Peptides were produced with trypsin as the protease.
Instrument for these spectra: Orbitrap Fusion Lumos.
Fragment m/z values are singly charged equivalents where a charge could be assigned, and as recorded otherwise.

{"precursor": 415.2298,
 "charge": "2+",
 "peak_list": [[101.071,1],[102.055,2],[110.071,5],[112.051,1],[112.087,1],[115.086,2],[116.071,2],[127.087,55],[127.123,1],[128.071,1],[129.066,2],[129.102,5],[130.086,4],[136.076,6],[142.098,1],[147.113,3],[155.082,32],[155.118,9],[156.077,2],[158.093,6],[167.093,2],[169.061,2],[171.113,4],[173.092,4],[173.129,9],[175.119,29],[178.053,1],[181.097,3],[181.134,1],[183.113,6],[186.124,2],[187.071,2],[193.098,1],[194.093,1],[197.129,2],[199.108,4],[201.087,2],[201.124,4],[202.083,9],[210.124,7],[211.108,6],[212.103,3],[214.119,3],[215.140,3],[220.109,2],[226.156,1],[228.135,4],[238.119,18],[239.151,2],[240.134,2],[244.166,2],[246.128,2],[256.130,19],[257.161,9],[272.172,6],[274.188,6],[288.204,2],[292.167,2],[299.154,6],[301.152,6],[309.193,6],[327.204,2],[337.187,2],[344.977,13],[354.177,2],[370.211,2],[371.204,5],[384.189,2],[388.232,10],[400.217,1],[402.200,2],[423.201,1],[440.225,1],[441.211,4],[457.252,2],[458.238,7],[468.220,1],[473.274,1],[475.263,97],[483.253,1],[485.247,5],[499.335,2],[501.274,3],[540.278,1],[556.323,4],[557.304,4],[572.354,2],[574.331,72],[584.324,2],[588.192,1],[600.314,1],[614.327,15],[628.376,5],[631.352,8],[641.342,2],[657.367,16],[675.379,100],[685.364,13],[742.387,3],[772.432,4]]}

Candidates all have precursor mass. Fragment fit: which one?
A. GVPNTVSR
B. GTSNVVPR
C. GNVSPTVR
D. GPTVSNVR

D

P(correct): 0.99
Annotation: y1 175.119, y2 274.188, y3 388.232, y4 475.263, y5 574.331, y6 675.379, y7 772.432, b2 155.082, b3 256.130, y1-NH3 158.093, y2-NH3 257.161, y3-NH3 371.204, y4-H2O 457.252, y4-NH3 458.238, y5-H2O 556.323, y5-NH3 557.304, y6-H2O 657.367, b3-H2O 238.119, b4-H2O 337.187, a2 127.087, a3 228.135, internal PT-CO 171.113, internal TV-CO 173.129, internal PT-H2O 181.097, internal TV-H2O 183.113, internal NV-CO 186.124, internal PT 199.108, internal TV 201.124, internal SN 202.083, internal NV 214.119, internal VSN 301.152, internal VSNV 400.217, internal TVSN 402.200, R-NH3 immonium 112.087